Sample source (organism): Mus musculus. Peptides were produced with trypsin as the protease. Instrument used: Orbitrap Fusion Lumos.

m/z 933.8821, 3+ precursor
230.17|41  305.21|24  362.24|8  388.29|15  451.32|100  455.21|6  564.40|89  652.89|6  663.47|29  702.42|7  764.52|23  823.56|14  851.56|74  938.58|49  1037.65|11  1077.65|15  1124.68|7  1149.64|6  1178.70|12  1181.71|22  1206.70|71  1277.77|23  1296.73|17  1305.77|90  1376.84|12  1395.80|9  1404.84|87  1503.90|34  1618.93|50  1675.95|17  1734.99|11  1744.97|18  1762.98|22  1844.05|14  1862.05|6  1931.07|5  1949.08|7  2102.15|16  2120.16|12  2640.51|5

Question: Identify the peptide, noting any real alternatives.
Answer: (tmtpro)-GGK(tmtpro)PEEVVVDGSVSSTVLK(tmtpro)
Assignment confidence: secure

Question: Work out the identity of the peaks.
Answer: 305.21: whole tag; 362.24: b1; 451.32: y1; 455.21: internal-PEEV; 564.40: y2; 663.47: y3; 764.52: y4; 823.56: a3; 851.56: b3; 938.58: y6; 1037.65: y7; 1077.65: b5; 1124.68: y8; 1178.70: a6; 1181.71: y9; 1206.70: b6; 1277.77: a7; 1296.73: y10; 1305.77: b7; 1376.84: a8; 1395.80: y11; 1404.84: b8; 1503.90: b9; 1618.93: b10; 1675.95: b11; 1734.99: a12; 1744.97: b12-18; 1762.98: b12; 1844.05: b13-18; 1862.05: b13; 1931.07: b14-18; 1949.08: b14; 2120.16: b16-17

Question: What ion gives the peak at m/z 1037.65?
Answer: The identity of the m/z 1037.65 peak is y7: the last 7 residues (VSSTVLK), charge 1+.